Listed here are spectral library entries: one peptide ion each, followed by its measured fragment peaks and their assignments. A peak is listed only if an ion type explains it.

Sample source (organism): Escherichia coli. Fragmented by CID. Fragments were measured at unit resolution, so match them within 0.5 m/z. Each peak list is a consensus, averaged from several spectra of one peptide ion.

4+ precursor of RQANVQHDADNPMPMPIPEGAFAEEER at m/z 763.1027
* m/z 562.20; rel_int 5; annotation y4
* m/z 567.90; rel_int 40; annotation y10(2+)
* m/z 625.40; rel_int 18; annotation b11(2+)
* m/z 633.40; rel_int 5; annotation y5
* m/z 730.80; rel_int 10; annotation b13-17(2+) or b13-18(2+)
* m/z 739.60; rel_int 15; annotation b13(2+)
* m/z 780.40; rel_int 6; annotation y6
* m/z 781.50; rel_int 3; annotation y6+i
* m/z 787.10; rel_int 25; annotation y14(2+)
* m/z 806.70; rel_int 11; annotation b22(3+)
* m/z 830.40; rel_int 8; annotation b23(3+)
* m/z 851.50; rel_int 3; annotation y7
* m/z 853.60; rel_int 55; annotation b15(2+)
* m/z 873.30; rel_int 9; annotation b24(3+)
* m/z 958.70; rel_int 100; annotation b17(2+)
* m/z 1134.50; rel_int 21; annotation y10
* m/z 1344.60; rel_int 3; annotation y12
Reliability: 99%

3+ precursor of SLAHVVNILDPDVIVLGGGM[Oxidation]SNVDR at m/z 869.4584
* m/z 503.20; rel_int 10; annotation y4
* m/z 560.70; rel_int 5; annotation y11(2+)
* m/z 590.30; rel_int 14; annotation y5
* m/z 667.00; rel_int 5; annotation y13(2+)
* m/z 687.30; rel_int 16; annotation b13(2+)
* m/z 734.80; rel_int 9; annotation b14-18(2+)
* m/z 737.10; rel_int 33; annotation y6
* m/z 743.80; rel_int 19; annotation b14(2+)
* m/z 772.90; rel_int 15; annotation y15(2+)
* m/z 793.50; rel_int 58; annotation b15(2+)
* m/z 816.50; rel_int 7; annotation b8-18
* m/z 830.50; rel_int 5; annotation y16(2+)
* m/z 833.10; rel_int 7; annotation y8-18
* m/z 834.40; rel_int 17; annotation b8
* m/z 850.10; rel_int 72; annotation b16(2+)
* m/z 906.90; rel_int 14; annotation b18(2+)
* m/z 908.20; rel_int 100; annotation y9
* m/z 935.20; rel_int 11; annotation b19(2+) or y18-17(2+)
* m/z 1009.30; rel_int 16; annotation b20(2+)
* m/z 1021.30; rel_int 30; annotation y10
* m/z 1022.40; rel_int 7; annotation y10+i
* m/z 1052.60; rel_int 17; annotation b21(2+)
* m/z 1062.50; rel_int 10; annotation b10
* m/z 1109.60; rel_int 6; annotation b22(2+)
* m/z 1120.50; rel_int 12; annotation y11
* m/z 1121.60; rel_int 8; annotation y11+i
* m/z 1159.10; rel_int 42; annotation b23(2+)
* m/z 1233.40; rel_int 4; annotation y12
* m/z 1355.60; rel_int 6; annotation b13-18
Reliability: 99%

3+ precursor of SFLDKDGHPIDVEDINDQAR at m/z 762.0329
* m/z 489.10; rel_int 17; annotation y4
* m/z 585.30; rel_int 29; annotation y5-18
* m/z 603.30; rel_int 60; annotation y5
* m/z 604.40; rel_int 26; annotation y5+i
* m/z 613.60; rel_int 60; annotation b11(2+)
* m/z 693.00; rel_int 82; annotation y12(2+)
* m/z 706.30; rel_int 30; annotation b6
* m/z 707.30; rel_int 13; annotation b6+i
* m/z 716.30; rel_int 39; annotation y6
* m/z 717.30; rel_int 20; annotation y6+i
* m/z 727.40; rel_int 48; annotation b13(2+)
* m/z 789.90; rel_int 19; annotation y14(2+)
* m/z 831.30; rel_int 58; annotation y7
* m/z 832.40; rel_int 27; annotation y7+i
* m/z 847.50; rel_int 16; annotation y15(2+)
* m/z 882.30; rel_int 15; annotation b8-18
* m/z 898.40; rel_int 26; annotation b16(2+)
* m/z 900.30; rel_int 100; annotation b8
* m/z 901.40; rel_int 48; annotation b8+i
* m/z 911.30; rel_int 38; annotation y16(2+)
* m/z 956.00; rel_int 19; annotation b17(2+)
* m/z 960.30; rel_int 67; annotation y8
* m/z 1059.40; rel_int 47; annotation y9
* m/z 1060.40; rel_int 23; annotation y9+i
* m/z 1174.50; rel_int 82; annotation y10
* m/z 1175.50; rel_int 36; annotation y10+i
* m/z 1384.60; rel_int 21; annotation y12
* m/z 1385.50; rel_int 13; annotation y12+i
Reliability: 99%

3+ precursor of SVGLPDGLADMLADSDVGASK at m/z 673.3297
* m/z 244.20; rel_int 6; annotation b3
* m/z 357.10; rel_int 15; annotation b4
* m/z 461.30; rel_int 9; annotation y5
* m/z 528.70; rel_int 9; annotation b11(2+)
* m/z 576.30; rel_int 19; annotation y6
* m/z 585.40; rel_int 27; annotation b12(2+)
* m/z 611.90; rel_int 14; annotation b13-18(2+)
* m/z 621.00; rel_int 19; annotation b13(2+)
* m/z 631.20; rel_int 8; annotation y13-18(2+)
* m/z 640.50; rel_int 16; annotation y13(2+)
* m/z 645.30; rel_int 6; annotation y7-18
* m/z 739.30; rel_int 12; annotation b8
* m/z 778.30; rel_int 55; annotation y8
* m/z 810.40; rel_int 8; annotation b9
* m/z 828.80; rel_int 17; annotation b17(2+)
* m/z 831.50; rel_int 100; annotation y17(2+)
* m/z 849.30; rel_int 46; annotation y9
* m/z 850.30; rel_int 16; annotation y9+i
* m/z 857.50; rel_int 30; annotation b18(2+)
* m/z 893.10; rel_int 39; annotation b19(2+)
* m/z 916.60; rel_int 68; annotation y19(2+)
* m/z 925.50; rel_int 14; annotation b10
* m/z 926.60; rel_int 7; annotation b10+i
* m/z 962.50; rel_int 7; annotation y10
* m/z 1056.40; rel_int 24; annotation b11
* m/z 1057.50; rel_int 12; annotation b11+i
* m/z 1169.50; rel_int 10; annotation b12
* m/z 1170.50; rel_int 6; annotation b12+i
Reliability: 99%